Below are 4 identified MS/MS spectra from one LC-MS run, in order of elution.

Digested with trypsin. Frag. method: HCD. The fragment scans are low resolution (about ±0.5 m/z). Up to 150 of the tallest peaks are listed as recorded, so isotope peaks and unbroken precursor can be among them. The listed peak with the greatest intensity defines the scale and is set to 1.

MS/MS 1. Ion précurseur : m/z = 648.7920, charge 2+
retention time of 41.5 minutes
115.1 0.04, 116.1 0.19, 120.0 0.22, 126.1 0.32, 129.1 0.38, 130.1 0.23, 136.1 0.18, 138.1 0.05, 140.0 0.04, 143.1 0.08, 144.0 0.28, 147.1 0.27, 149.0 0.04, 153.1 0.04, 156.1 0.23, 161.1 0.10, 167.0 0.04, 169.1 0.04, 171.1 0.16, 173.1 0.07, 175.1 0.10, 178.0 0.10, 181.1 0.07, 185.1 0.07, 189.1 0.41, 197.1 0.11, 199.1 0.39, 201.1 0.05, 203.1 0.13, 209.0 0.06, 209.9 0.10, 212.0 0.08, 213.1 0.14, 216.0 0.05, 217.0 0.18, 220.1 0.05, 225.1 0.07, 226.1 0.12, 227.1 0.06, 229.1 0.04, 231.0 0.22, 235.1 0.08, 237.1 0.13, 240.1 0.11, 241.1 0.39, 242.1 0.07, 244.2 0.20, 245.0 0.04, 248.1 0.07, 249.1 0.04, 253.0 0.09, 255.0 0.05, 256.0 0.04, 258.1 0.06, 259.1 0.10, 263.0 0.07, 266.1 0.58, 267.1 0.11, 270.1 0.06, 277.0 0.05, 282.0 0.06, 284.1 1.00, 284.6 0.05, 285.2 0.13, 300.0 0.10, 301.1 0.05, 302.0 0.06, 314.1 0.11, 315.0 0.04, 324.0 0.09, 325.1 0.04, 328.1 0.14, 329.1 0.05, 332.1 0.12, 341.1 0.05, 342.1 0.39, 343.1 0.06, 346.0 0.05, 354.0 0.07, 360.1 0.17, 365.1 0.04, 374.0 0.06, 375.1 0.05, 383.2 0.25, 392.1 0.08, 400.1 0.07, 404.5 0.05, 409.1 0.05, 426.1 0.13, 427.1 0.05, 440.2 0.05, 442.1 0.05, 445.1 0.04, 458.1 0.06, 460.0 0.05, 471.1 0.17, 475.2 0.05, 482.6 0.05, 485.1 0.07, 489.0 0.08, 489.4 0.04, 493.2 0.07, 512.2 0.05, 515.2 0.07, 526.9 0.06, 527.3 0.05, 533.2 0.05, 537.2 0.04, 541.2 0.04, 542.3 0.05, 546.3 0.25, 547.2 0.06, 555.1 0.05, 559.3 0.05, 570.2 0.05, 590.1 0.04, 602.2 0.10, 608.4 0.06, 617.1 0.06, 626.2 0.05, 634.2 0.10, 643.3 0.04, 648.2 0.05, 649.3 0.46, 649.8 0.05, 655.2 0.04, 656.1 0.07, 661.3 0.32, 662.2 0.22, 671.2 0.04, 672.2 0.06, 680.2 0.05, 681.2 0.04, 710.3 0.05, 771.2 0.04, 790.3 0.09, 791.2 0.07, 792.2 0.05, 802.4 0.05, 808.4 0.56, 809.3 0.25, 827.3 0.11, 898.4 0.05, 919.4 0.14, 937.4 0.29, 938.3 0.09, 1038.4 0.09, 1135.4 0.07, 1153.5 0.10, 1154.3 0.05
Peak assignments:
284.1	y2
266.1	y2-H2O
808.4	y6
241.1	b2-H2O
342.1	b3-H2O
129.1	y1-H2O
661.3	y5
937.4	y7
144.0	b1
147.1	y1
809.3	y6 iso1
383.2	y3
546.3	y4
231.0	a2
120.0	immonium F
116.1	a1
136.1	immonium Y
360.1	b3
471.1	b4-H2O
919.4	y7-H2O
332.1	a3
259.1	b2
1153.5	y9
790.3	y6-H2O
1038.4	y8
938.3	y7 iso1
547.2	y4 iso1
1154.3	y9 iso1
643.3	y5-H2O
First choice: [+42.0106]-TDTEFDYVHK, confident, 99%
Modifications: acetylation on the N-terminus; Precursor error: +1.9 ppm

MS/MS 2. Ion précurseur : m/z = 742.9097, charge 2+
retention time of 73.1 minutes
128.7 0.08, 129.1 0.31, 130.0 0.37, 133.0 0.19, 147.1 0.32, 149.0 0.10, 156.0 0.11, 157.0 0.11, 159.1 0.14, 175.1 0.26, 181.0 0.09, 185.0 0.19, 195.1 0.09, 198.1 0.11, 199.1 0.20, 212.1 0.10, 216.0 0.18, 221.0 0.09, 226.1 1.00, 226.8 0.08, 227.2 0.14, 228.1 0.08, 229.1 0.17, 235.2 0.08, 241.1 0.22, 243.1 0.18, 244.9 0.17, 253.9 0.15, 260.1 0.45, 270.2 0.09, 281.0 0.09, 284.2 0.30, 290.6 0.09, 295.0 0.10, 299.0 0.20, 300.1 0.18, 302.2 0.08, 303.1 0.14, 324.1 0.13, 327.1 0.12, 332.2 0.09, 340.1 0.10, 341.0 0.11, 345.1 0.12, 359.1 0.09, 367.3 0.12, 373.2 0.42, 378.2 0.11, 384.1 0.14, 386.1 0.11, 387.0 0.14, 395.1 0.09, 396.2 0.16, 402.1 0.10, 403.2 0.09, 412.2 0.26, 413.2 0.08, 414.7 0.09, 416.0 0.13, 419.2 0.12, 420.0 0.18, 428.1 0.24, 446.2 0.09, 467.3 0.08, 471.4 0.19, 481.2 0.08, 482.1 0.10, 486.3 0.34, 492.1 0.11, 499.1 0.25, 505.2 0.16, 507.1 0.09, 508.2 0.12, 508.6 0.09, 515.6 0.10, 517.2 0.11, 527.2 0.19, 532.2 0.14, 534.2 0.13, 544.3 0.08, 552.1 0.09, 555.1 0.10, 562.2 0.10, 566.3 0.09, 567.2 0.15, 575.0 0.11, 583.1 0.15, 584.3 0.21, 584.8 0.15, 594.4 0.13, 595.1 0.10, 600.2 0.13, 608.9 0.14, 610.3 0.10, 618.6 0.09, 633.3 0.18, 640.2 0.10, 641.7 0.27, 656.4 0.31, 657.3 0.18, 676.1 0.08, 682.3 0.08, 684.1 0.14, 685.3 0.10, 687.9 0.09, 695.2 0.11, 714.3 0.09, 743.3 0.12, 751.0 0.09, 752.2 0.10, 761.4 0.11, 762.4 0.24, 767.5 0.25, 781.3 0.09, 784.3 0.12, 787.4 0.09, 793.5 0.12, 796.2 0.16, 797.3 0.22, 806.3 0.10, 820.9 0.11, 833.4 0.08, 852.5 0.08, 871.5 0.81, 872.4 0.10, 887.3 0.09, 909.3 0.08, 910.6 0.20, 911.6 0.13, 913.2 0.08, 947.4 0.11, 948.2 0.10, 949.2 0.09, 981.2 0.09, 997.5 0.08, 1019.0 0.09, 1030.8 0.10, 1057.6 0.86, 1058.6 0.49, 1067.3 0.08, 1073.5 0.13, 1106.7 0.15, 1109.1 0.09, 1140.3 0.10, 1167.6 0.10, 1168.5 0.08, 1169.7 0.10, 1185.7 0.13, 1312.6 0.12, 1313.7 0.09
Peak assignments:
1057.6	y9
871.5	y8
1058.6	y9 iso1
260.1	y2
373.2	y3
130.0	y1-NH3
486.3	y4
147.1	y1
129.1	y1-H2O
656.4	y6
175.1	a2
767.5	y7-NH3
428.1	b4
185.0	b2-H2O
300.1	b3
243.1	y2-NH3
159.1	immonium W
1185.7	y10
872.4	y8 iso1
1167.6	y10-H2O
1168.5	y10-H2O iso1
First choice: DSPQWSQGLILLK, confident, 99%
Modifications: none; Precursor error: +0.9 ppm

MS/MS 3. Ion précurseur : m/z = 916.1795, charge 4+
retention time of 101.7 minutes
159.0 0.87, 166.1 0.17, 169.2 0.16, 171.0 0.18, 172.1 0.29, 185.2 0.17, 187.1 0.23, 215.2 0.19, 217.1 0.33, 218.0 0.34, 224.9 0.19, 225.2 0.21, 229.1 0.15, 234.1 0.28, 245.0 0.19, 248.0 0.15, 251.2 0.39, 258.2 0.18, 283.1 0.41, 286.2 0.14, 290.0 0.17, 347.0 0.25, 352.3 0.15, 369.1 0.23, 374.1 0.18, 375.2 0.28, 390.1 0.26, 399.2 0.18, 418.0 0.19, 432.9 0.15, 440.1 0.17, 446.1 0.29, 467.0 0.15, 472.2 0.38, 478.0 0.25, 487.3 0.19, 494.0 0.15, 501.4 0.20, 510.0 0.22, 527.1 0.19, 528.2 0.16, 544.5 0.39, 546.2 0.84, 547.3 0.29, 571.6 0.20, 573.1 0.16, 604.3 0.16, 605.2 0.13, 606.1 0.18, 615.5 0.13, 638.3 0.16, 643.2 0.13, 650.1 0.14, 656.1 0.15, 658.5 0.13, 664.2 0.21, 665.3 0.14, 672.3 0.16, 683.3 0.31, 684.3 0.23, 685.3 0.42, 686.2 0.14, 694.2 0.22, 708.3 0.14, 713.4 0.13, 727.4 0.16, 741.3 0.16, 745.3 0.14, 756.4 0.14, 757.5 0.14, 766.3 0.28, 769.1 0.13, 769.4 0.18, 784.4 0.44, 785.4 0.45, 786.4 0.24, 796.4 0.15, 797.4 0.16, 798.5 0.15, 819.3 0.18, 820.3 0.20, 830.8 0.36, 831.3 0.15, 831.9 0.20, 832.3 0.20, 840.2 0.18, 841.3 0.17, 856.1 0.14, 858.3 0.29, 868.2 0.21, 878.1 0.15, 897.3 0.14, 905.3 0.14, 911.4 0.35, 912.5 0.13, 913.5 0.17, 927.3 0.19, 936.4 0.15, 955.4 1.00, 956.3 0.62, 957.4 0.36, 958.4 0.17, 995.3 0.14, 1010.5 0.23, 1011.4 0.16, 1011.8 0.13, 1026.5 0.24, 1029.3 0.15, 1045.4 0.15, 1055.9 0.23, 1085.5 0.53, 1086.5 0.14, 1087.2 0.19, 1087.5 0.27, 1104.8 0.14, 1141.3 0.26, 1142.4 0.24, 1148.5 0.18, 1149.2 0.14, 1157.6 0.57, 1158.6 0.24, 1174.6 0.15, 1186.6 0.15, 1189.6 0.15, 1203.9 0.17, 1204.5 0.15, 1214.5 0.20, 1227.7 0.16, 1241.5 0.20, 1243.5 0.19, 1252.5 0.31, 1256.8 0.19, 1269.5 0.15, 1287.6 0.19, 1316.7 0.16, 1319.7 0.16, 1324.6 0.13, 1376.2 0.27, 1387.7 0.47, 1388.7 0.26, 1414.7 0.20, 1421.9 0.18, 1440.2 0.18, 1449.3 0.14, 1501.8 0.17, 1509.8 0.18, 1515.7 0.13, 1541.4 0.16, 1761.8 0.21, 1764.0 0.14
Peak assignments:
955.4	b9
159.0	immonium W
546.2	y6
956.3	b9 iso1
1157.6	y11
1387.7	y13
472.2	b4
911.4	y9
217.1	y2-NH3
683.3	y7
547.3	y6 iso1
375.2	y4-NH3
234.1	y2
1376.2	b24(2+)
1388.7	y13 iso1
1158.6	y11 iso1
1010.5	y10
225.2	b2 or y5(2+)
1011.4	y10 iso1
796.4	y8
756.4	b14(2+)
912.5	y9 iso1
First choice: SHC[+57.0215]SPETGVWVTLGC[+57.0215]EVFDITEFVDIHPGGTSK, probable, 90%
Modifications: carbamidomethylation on C3 and carbamidomethylation on C15; Precursor error: +0.7 ppm

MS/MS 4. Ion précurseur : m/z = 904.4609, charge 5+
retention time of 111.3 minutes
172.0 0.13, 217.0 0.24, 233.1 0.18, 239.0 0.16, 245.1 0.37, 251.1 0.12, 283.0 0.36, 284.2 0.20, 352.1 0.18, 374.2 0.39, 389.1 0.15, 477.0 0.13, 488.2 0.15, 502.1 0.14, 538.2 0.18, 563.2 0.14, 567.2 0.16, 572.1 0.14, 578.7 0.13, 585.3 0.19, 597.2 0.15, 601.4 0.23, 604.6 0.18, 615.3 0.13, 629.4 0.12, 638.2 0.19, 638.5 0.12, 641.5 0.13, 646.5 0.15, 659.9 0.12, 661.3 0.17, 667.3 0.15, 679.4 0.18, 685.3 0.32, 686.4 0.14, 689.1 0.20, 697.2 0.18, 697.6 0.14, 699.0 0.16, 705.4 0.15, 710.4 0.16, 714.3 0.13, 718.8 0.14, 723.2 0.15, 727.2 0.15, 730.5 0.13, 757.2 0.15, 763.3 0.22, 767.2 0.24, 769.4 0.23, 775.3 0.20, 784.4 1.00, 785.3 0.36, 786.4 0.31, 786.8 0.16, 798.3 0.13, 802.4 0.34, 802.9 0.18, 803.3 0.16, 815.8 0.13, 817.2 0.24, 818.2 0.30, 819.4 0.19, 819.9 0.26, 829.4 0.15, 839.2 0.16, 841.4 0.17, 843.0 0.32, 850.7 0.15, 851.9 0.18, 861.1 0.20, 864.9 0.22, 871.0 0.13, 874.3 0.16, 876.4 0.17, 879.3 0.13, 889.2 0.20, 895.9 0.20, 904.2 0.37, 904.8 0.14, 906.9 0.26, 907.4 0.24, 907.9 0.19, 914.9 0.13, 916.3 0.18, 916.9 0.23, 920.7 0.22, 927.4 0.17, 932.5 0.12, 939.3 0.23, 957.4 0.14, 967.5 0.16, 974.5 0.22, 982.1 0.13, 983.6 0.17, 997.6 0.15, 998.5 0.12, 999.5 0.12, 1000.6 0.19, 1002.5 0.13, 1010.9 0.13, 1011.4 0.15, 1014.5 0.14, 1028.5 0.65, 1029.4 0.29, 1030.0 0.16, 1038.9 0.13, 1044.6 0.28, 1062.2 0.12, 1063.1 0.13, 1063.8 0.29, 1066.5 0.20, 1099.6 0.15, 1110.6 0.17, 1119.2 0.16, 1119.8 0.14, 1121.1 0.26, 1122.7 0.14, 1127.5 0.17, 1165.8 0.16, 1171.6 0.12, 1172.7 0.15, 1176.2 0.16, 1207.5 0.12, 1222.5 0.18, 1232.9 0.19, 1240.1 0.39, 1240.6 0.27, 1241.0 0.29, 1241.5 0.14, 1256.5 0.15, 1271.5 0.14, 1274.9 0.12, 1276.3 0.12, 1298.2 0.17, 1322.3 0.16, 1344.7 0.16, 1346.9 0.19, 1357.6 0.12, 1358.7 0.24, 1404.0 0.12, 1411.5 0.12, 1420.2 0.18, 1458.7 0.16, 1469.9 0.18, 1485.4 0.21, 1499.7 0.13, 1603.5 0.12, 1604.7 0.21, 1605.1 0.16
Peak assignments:
784.4	b7
1028.5	y8
1240.1	y20(2+)
785.3	b7 iso1
802.4	y13(2+)
685.3	b6
818.2	y6
1029.4	y8 iso1
1604.7	y26(2+)
1066.5	b10
819.4	y6 iso1
538.2	b5
233.1	b2-H2O
352.1	b3
1344.7	b23(2+)
667.3	b6-H2O
686.4	b6 iso1
1357.6	y11
251.1	b2
First choice: LHTDAFVPGQPFELQFLVLENEYQVFVNSKPIC[+57.0215]QFAHR, probable, 90%
Modifications: carbamidomethylation on C33; Precursor error: +1.1 ppm